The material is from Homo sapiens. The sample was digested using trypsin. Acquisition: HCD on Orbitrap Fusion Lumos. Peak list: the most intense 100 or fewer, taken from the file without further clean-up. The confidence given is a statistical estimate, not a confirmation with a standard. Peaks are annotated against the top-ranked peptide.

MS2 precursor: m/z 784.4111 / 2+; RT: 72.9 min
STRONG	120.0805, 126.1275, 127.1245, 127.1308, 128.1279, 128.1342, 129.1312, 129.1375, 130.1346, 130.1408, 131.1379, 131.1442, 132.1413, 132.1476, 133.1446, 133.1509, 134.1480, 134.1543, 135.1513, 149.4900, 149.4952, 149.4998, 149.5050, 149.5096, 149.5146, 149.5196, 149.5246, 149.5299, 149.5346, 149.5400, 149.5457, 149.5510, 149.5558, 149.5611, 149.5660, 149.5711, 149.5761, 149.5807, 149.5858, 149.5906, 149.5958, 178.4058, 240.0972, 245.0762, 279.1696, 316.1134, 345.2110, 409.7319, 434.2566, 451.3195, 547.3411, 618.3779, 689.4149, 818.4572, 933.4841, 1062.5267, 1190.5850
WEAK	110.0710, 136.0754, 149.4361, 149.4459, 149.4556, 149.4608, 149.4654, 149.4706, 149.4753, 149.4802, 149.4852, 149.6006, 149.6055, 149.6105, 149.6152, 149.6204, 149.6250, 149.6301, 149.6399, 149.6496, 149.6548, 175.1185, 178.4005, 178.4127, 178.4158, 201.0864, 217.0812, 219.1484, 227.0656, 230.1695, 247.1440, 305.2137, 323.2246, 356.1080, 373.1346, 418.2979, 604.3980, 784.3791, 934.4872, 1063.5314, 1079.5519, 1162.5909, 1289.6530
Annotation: 689.4149 is b4; 618.3779 is b3; 818.4572 is b5; 933.4841 is b6; 1062.5267 is b7; 1190.5850 is b8; 120.0805 is immonium F; 132.1476 is tag reporter; 131.1442 is tag reporter; 127.1308 is tag reporter; 134.1543 is tag reporter; 129.1312 is tag reporter; 128.1342 is tag reporter; 129.1375 is tag reporter; 133.1509 is tag reporter; 131.1379 is tag reporter; 132.1413 is tag reporter; 130.1346 is tag reporter; 135.1513 is tag reporter; 128.1279 is tag reporter; 127.1245 is tag reporter; 279.1696 is y2; 547.3411 is b2; 130.1408 is tag reporter; 134.1480 is tag reporter; 133.1446 is tag reporter; 126.1275 is tag reporter; 316.1134 is internal AED; 434.2566 is b1; 373.1346 is internal DEQ; 305.2137 is tag ion; 1162.5909 is a8; 1289.6530 is b9; 1063.5314 is b7 isotope; 934.4872 is b6 isotope
Putative IDs:
#1 [TMTpro]-ELAAEDEQVFL (firm)
Precursor mass error: -1.6 ppm
Bond coverage: 9 of 10
Source protein: Cytoplasmic dynein 1 light intermediate chain 2 (DYNC1LI2, O43237)
Position in protein: 353-363
Termini: one end was not made by the enzyme